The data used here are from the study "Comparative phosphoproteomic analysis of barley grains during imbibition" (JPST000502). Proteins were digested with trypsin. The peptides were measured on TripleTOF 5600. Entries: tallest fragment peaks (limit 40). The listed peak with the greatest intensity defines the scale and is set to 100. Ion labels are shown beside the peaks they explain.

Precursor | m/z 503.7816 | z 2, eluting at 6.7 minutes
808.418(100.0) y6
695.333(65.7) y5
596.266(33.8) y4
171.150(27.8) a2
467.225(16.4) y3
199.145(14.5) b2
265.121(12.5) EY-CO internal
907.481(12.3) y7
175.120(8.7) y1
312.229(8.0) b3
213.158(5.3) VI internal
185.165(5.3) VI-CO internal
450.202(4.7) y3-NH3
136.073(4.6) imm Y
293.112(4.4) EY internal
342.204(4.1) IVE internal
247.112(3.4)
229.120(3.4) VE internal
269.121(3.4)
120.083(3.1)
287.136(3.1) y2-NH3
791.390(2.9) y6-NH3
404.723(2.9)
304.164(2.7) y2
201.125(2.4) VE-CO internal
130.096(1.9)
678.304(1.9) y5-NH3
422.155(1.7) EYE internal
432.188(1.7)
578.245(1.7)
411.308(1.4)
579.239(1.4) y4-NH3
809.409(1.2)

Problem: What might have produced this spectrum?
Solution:
1) VVIVEYER (0.99)

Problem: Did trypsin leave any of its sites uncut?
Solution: No site was missed.

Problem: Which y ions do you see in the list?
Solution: y1, y2, y3, y4, y5, y6 and y7.

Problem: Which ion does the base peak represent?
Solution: That peak, m/z 808.418, is y6: the last 6 residues (IVEYER), charge 1+.

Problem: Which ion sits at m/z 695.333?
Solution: Peak m/z 695.333 -> y5: the last 5 residues (VEYER), charge 1+.